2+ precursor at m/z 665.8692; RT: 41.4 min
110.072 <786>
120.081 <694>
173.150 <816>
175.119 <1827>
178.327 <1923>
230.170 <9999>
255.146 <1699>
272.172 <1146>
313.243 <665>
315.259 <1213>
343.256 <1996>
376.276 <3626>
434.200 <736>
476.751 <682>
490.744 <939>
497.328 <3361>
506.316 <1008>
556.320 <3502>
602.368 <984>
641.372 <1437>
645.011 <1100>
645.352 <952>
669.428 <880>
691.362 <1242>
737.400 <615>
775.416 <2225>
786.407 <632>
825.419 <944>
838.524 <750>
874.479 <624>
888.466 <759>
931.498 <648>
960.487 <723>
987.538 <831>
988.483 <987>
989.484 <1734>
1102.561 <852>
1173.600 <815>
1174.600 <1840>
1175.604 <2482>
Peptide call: (+229.16)-LYGPDVGQPR, 99%
Mods: a TMT 6/10/11-plex tag on the N-terminus | Calculated monoisotopic mass: 1329.7244 Da | Mass error: -0.4 ppm | Intensity explained: 46% | Bonds covered: 7 of 9 | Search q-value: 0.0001 | Protein match: Heparanase (HPSE, Q9Y251) | Organism: Homo sapiens | Order taken from the database: G3-D5
Marked peaks:
y1	175.12
y2	272.17
y5	556.32
y8	825.42
y9	988.48
b1	343.26
b2	506.32
b5	775.42
b6	874.48
b7	931.50
y2-NH3	255.15
a1	315.26
intact tag	230.17

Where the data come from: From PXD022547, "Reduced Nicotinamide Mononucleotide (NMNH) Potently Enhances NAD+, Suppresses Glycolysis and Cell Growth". Source organism: Homo sapiens. Enzyme: trypsin. Fragmentation was carried out by HCD, with Orbitrap Fusion Lumos as the instrument.